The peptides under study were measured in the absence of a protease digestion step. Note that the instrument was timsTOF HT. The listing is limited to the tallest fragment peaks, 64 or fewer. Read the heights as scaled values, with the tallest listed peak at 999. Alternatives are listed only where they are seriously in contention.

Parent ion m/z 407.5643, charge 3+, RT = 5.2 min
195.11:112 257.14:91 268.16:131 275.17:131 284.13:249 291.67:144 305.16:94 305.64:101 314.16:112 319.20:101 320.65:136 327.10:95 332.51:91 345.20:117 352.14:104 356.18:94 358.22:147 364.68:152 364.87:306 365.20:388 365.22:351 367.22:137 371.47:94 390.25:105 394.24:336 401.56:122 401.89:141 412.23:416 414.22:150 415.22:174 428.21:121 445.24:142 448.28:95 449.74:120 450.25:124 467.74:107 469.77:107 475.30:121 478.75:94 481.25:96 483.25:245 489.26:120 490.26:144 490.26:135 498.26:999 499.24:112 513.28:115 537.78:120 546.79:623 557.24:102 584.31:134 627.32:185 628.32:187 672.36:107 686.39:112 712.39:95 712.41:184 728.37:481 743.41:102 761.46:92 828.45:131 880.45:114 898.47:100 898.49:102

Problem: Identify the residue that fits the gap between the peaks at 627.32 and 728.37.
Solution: The two peaks differ by 101.05; this matches threonine (T), residue mass 101.05.

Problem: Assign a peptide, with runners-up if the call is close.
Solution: KPPAVTNTKAGH - 0.99

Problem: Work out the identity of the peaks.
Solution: int. PP at 195.11, y5²⁺ at 257.14, y3 at 284.13, y6-H2O²⁺ at 305.16, y10³⁺ at 332.51, y7²⁺ at 364.68, int. PPAV at 365.22, b4 at 394.24, precursor-H2O³⁺ at 401.56, precursor-NH3³⁺ at 401.89, y4 at 412.23, y8²⁺ at 414.22, int. TNTK at 445.24, y9²⁺ at 449.74, y9²⁺ 13C at 450.25, b5-H2O at 475.30, int. PAVTN at 483.25, y10-H2O²⁺ at 489.26, y10²⁺ at 498.26, y5 at 513.28, y11-H2O²⁺ at 537.78, y11²⁺ at 546.79, y6 at 627.32, y7 at 728.37, y9-H2O at 880.45, y9 at 898.47